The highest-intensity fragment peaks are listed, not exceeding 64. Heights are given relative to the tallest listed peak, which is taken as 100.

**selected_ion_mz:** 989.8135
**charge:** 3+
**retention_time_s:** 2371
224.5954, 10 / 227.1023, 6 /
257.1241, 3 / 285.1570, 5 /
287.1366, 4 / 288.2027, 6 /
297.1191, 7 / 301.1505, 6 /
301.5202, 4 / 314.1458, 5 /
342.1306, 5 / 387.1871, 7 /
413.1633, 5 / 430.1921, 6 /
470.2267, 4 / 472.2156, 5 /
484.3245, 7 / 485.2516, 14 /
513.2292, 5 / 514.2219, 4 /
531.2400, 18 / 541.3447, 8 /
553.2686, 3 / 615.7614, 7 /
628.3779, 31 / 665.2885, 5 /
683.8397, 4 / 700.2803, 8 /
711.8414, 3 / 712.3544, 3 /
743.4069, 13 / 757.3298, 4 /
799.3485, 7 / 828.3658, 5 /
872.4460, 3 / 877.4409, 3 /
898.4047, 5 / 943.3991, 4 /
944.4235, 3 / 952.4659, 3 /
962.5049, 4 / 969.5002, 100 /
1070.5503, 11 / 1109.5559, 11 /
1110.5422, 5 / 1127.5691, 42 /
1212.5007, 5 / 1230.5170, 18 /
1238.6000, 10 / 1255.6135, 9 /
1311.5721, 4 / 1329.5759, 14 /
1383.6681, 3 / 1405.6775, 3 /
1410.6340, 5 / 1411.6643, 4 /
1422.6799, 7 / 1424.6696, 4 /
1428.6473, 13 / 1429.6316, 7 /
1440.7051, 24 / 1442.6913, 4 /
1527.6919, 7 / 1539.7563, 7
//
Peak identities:
- 227.1023: PE internal
- 257.1241: QQ internal
- 285.1570: VGQ internal
- 287.1366: QGT internal
- 288.2027: y2
- 301.1505: b2
- 314.1458: GQQ internal
- 342.1306: PED internal
- 387.1871: TGEV internal
- 413.1633: b3-NH3
- 430.1921: b3
- 484.3245: y4
- 485.2516: y9++
- 513.2292: b4-H2O
- 531.2400: b4
- 541.3447: y5
- 615.7614: b11++
- 628.3779: y6
- 665.2885: b12++
- 683.8397: y13-NH3++
- 711.8414: y14-H2O++
- 743.4069: y7
- 757.3298: b6
- 828.3658: b7
- 872.4460: y8
- 943.3991: b8
- 952.4659: y9-NH3
- 969.5002: y9
- 1070.5503: y10
- 1109.5559: y11-H2O
- 1110.5422: y11-NH3
- 1127.5691: y11
- 1212.5007: b11-H2O
- 1230.5170: b11
- 1238.6000: y12-NH3
- 1255.6135: y12
- 1311.5721: b12-H2O
- 1329.5759: b12
- 1383.6681: y13
- 1410.6340: b13-H2O
- 1422.6799: y14-H2O
- 1428.6473: b13
- 1440.7051: y14
- 1539.7563: y15
Ranked matches: {"[Carbamidomethyl]-DKETPEADTGEVVVGQQGTPEDSGPVLR": "50%", "DK[Carbamidomethyl]ETPEADTGEVVVGQQGTPEDSGPVLR": "20%"}
Localization is not certain.

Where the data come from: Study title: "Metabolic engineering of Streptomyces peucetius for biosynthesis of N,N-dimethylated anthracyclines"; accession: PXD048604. Derived from Streptomyces peucetius subsp. caesius. The protein sample was treated with trypsin for digestion. Recorded with HCD fragmentation (instrument: Q Exactive HF).